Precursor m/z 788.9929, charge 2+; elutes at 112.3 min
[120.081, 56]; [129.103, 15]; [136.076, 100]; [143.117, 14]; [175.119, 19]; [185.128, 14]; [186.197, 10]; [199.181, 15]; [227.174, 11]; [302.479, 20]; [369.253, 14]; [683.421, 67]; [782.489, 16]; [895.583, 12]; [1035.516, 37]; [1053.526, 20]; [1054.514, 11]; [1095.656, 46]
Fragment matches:
y1 +R: 175.119
y7: 683.421
y8 +V: 782.489
y9 +L: 895.583
y11 +EA: 1095.656
b2 +LL: 227.174
b4 +AA: 369.253
a2: 199.181
int LA: 185.128
What it could be: {"LLAALEALVPAAAVVR": "fairly high"}
Modified residues: none; Formula: C73H129N19O19; Theoretical neutral mass: 1575.9712 Da; Error: +0.0 ppm; Intensity explained: 43%; Stretches of unproven order: E6-A7, P10-V15

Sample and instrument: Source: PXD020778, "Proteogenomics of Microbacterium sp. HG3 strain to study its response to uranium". The sample was prepared from Microbacterium sp. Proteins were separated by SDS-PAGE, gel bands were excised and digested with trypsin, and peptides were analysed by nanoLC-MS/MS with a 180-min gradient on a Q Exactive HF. Experimental condition: strain: HG3. The protease here was trypsin. Source instrument: Q Exactive HF.